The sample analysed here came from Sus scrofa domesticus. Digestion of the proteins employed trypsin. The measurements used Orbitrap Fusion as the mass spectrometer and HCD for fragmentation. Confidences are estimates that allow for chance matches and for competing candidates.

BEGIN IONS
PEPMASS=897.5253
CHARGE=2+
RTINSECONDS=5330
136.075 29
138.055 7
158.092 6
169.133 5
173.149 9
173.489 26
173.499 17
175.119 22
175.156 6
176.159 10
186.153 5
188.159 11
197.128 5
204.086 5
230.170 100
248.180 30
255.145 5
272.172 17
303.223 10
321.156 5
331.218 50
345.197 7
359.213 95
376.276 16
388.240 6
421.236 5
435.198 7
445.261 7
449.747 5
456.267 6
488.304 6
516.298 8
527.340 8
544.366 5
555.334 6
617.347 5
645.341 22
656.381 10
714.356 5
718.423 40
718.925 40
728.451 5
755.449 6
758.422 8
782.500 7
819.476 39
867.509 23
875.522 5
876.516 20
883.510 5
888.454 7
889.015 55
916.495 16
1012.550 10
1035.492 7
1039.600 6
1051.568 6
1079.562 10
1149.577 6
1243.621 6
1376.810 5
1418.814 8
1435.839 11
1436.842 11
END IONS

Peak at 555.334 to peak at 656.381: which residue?
The step is 101.047; threonine (T) has residue mass 101.048 and matches it.

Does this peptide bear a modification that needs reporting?
Yes; a TMT 6/10/11-plex tag on the N-terminus.

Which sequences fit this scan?
(+229.16)-EPVTVQEILQRPR - 0.99

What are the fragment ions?
158.092: y(1)-NH3
175.119: y(1)
230.170: whole tag
255.145: y(2)-NH3
272.172: y(2)
331.218: a(1)
359.213: b(1)
456.267: b(2)
527.340: a(3)
555.334: b(3)
656.381: b(4)
718.423: y(12)++
718.925: y(12)++ isotope
755.449: b(5)
782.500: y(6)
883.510: b(6)
889.015: precursor-NH3++
1012.550: b(7)
1039.600: y(8)
1418.814: y(12)-NH3
1435.839: y(12)
1436.842: y(12) isotope
Probable second peptide in the scan: (+229.16)-TGGAEITGYYVNYR, 2+, precursor 896.96. Ions: b(2) 388.240, b(3) 445.261, b(4) 516.298, b(5) 645.341, y(5) 714.356, b(6) 758.422, b(8) 916.495, y(8) 1035.492, b(9) 1079.562